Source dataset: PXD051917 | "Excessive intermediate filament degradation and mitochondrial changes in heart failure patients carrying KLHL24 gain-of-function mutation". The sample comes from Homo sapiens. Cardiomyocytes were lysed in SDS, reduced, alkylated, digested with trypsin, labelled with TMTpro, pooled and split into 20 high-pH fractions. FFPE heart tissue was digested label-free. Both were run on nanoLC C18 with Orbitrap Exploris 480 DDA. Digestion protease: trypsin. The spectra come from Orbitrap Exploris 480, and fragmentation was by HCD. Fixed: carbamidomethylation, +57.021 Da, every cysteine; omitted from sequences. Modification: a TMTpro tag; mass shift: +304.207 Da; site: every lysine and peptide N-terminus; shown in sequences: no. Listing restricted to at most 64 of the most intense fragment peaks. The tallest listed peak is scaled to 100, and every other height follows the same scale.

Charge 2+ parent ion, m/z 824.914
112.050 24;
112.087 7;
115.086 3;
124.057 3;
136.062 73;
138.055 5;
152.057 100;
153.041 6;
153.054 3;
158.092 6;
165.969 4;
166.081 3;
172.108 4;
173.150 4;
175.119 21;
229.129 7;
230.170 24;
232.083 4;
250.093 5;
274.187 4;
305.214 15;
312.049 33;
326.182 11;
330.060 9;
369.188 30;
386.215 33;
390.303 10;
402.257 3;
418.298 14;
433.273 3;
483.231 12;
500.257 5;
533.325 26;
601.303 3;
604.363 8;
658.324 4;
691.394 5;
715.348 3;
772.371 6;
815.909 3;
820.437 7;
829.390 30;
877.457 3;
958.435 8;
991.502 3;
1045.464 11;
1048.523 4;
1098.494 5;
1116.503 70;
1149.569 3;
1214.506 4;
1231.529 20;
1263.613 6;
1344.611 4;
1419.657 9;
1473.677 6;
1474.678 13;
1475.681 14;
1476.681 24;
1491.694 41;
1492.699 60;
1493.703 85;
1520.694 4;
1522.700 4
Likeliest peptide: LDASEGGGGTNPGGR (0.99)
Modified residues: only the fixed ones | Chemical formula: C60[13C]7H110N20[15N]2O26 | Theoretical neutral mass: 1647.8137 Da | Bond coverage: 12 of 14 | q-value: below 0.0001 | Protein: Protocadherin-7 (PCDH7, O60245) | Residues: 226-240 | Stretches of unproven order: P12-G14
Matched peaks: y1 (175.119); y4 (386.215); y5 (500.257); y6 (601.303); y7 (658.324); y8 (715.348); y9 (772.371); y10 (829.390); y11 (958.435); y12 (1045.464); y13 (1116.503); y14 (1231.529); b1 (418.298); b2 (533.325); b3 (604.363); b4 (691.394); b5 (820.437); b6 (877.457); b8 (991.502); b9 (1048.523); b10 (1149.569); b11 (1263.613); y1-NH3 (158.092); y4-NH3 (369.188); y5-NH3 (483.231); y13-H2O (1098.494); y14-NH3 (1214.506); a1 (390.303); prec-H2O++ (815.909); Imm-R-NH3 (112.087); intact tag (305.214)